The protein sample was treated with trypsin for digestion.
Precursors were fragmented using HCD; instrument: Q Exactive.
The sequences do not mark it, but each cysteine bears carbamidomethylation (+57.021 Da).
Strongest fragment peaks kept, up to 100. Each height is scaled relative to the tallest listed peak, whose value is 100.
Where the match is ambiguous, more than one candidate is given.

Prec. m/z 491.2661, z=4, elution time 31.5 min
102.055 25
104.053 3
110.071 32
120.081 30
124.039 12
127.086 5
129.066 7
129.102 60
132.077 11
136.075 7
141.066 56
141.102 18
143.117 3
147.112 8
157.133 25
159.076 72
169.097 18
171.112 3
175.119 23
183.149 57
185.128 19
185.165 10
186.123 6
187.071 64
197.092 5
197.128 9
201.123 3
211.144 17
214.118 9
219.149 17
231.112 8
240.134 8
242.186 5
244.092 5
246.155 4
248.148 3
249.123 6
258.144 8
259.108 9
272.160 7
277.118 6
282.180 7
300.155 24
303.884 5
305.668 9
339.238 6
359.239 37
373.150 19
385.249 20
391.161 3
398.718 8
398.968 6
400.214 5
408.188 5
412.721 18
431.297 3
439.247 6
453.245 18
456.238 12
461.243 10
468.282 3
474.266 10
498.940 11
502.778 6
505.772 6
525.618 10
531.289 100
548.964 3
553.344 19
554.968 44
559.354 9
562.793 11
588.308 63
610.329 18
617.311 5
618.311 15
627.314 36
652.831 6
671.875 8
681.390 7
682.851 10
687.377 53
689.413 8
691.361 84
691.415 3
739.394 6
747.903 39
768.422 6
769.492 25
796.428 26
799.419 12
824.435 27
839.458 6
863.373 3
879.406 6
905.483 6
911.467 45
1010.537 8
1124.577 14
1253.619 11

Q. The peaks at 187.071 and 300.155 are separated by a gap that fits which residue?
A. For a gap of 113.084, the match is leucine or isoleucine (L/I), with residue mass 113.084.

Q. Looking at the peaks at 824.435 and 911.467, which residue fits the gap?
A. gap=87.032; residue=serine (S); residue mass=87.032

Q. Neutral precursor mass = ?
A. 1961.035 Da, where the mass equals 4 times (m/z − 1.00728).

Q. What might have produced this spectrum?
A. GEIAPLKENVSHVNDLAR (99%)

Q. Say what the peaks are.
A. 102.055 is imm E, 110.071 is imm H, 141.102 is int AP-CO, 157.133 is int IA-CO, 159.076 is a2, 169.097 is int AP, 175.119 is y1, 183.149 is int PL-CO, 185.128 is int IA, 186.123 is int NV-CO, 187.071 is b2, 211.144 is int PL, 214.118 is int NV, 240.134 is int KE-H2O, 242.186 is int LK, 244.092 is int EN, 246.155 is y2, 258.144 is int KE, 272.160 is a3, 282.180 is int IAP, 300.155 is b3, 339.238 is int PLK, 359.239 is y3, 412.721 is y7²⁺, 456.238 is y8²⁺, 461.243 is y12³⁺, 468.282 is int PLKE, 474.266 is y4, 498.940 is y13³⁺, 505.772 is y9²⁺, 531.289 is y14³⁺, 554.968 is y15³⁺, 562.793 is y10²⁺, 588.308 is y5, 618.311 is y11-H2O²⁺, 627.314 is y11²⁺, 681.390 is int PLKENV, 682.851 is y12-NH3²⁺, 687.377 is y6, 691.361 is y12²⁺, 691.415 is b7-H2O, 739.394 is y13-NH3²⁺, 747.903 is y13²⁺, 796.428 is y14²⁺, 824.435 is y7, 911.467 is y8, 1010.537 is y9, 1124.577 is y10, 1253.619 is y11

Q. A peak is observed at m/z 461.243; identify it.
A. The peak at m/z 461.243 belongs to y12³⁺, i.e. the last 12 residues (KENVSHVNDLAR), charge 3+.

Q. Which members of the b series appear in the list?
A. b2 and b3.

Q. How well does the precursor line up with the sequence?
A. The m/z should be 491.2655 in theory, so the error is +1.1 ppm.

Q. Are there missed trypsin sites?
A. Yes, 1: after K7.